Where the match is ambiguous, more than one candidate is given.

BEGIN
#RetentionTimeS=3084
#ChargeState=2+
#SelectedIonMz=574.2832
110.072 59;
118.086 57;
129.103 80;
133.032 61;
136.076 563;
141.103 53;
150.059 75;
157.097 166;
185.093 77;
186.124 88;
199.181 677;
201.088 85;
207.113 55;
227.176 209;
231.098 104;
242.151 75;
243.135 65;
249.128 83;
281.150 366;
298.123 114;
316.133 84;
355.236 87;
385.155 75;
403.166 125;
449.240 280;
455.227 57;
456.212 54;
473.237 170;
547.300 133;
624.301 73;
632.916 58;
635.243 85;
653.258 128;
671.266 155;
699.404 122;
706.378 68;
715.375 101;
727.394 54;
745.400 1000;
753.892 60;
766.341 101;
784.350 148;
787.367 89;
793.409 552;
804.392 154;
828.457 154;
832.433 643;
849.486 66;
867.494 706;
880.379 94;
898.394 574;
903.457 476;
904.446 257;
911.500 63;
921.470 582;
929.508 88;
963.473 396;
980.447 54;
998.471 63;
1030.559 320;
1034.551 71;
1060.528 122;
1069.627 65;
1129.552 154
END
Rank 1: SPMSPTPRQF
Confidence: 0.99
Modified residues: none | Bonds covered: 5 of 9 | From protein: Palladin (PALLD, Q8WX93) | Protein's organism: Homo sapiens | Order not fixed by the main ion series: P5-T6, P7-F10
Fragment matches:
a2 157.097
b2 185.093
b3-H2O 298.123
b3 316.133
b4-H2O 385.155
b4 403.166
y8-H2O^2 473.237
y4 547.300
y6-H2O 727.394
y6 745.400
y7 832.433
y8 963.473
y9 1060.528
Apparently also in the isolation window: ILQSKEPAYV/2 at m/z 574.32, with y1 118.086, b2 227.176, y2 281.150, b3 355.236, y4 449.240, b6 699.404, y6 706.378, y7 793.409, b8 867.494, y8 921.470, b9 1030.559, y9 1034.551

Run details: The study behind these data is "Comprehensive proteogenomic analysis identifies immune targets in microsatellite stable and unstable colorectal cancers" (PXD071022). Organism(s): Homo sapiens. Experimental condition: material: primary tumor tissue (colon); clinical group: colorectal adenocarcinoma; extract: HLA class I peptides (W6/32 immunoprecipitation). Enzyme: none (no digestion step). The mass spectrometer was Orbitrap Ascend.